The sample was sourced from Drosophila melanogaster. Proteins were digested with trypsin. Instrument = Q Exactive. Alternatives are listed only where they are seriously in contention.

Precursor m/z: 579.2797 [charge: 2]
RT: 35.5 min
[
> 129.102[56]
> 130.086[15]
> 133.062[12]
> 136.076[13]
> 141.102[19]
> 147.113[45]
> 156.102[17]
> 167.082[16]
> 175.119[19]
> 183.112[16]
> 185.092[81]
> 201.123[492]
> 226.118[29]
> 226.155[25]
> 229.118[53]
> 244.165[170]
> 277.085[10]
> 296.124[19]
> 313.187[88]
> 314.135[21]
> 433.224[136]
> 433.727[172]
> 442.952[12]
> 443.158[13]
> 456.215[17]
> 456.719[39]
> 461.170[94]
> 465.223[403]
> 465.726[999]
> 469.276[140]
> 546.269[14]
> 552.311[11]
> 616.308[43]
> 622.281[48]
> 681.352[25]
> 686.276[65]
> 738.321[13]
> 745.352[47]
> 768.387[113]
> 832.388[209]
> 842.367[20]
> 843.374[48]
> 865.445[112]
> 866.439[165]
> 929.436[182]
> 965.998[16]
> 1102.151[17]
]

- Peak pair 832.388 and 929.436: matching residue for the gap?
  The peaks are 97.048 apart, matching proline (P) with residue mass 97.053.

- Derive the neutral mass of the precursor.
  Multiplying (m/z − 1.00728) by 2 gives a neutral mass of 1156.545 Da.

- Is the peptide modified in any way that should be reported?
  Yes. To report: oxidation on M6.

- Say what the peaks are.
  y1 +K	147.113
y2 +P	244.165
y4 +PQ	469.276
y5 +M(+15.99)	616.308
y6 +E	745.352
y7 +S	832.388
y8 +P	929.436
y8++	465.223
b2 +DI	229.118
y1-H2O	129.102
y1-NH3	130.086
y2-H2O	226.155
y5-CH4SO	552.311
y6-CH4SO	681.352
y7-CH4SO	768.387
y8-CH4SO	865.445
y8-CH4SO++	433.224
y8-H2O++	456.215
a2	201.123
PS-H2O internal	167.082
PS internal	185.092
PQ internal	226.118
EM(+15.99) internal	277.085
PSE-H2O internal	296.124
PSE internal	314.135
PSEM(+15.99) internal	461.170
PSEM(+15.99)PQ internal	686.276

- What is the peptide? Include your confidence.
  1. DIPSEM(+15.99)PQPK (0.99)

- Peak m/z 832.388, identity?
  For m/z 832.388, the assignment is y7: the last 7 residues (SEMPQPK), charge 1+.

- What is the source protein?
  FI06002p (Rcd7, Q9VW08), residues 9 to 18.

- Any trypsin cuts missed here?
  Missed sites: 0.